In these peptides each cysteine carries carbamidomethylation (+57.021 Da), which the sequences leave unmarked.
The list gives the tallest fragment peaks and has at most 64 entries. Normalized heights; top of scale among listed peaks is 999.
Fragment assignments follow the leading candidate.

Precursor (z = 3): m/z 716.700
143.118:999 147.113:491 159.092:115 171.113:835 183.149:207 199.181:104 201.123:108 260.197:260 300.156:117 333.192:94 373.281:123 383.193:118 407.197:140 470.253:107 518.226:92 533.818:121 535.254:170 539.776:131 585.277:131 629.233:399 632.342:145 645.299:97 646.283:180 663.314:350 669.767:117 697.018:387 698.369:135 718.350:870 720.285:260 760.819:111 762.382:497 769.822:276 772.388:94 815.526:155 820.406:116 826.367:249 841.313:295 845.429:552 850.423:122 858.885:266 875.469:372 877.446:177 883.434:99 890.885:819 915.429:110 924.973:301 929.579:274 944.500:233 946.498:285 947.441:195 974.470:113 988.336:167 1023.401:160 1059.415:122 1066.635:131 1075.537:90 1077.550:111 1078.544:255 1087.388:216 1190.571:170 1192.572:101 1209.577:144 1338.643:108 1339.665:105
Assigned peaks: 147.113 is y1; 407.197 is y3; 535.254 is y4; 663.314 is y5; 762.382 is y6; 875.469 is y7; 946.498 is y8; 1077.550 is y9; 1338.643 is y11; 924.973 is y16²⁺; 171.113 is b2; 300.156 is b3; 518.226 is y4-NH3; 645.299 is y5-H2O; 646.283 is y5-NH3; 470.253 is b9-H2O²⁺; 143.118 is a2; 383.193 is internal PLGD
Rank 1: AVEPLGDKFNMALVQQMEK (confidence 99%)
Modified residues: none
Calculated mass: 2147.0755 Da
Matched intensity: 36%
Backbone bonds with an ion: 11 of 18
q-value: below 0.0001
Source protein: Apolipoprotein A-IV (Apoa4, P02651)
Organism: Rattus norvegicus
Stretches of unproven order: A1-V2, P4-K8, F9-N10, M17-E18

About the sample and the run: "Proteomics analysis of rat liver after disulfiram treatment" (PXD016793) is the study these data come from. The specimen is from Rattus norvegicus. Proteolysis was carried out with trypsin. Run on Q Exactive, fragmented with HCD.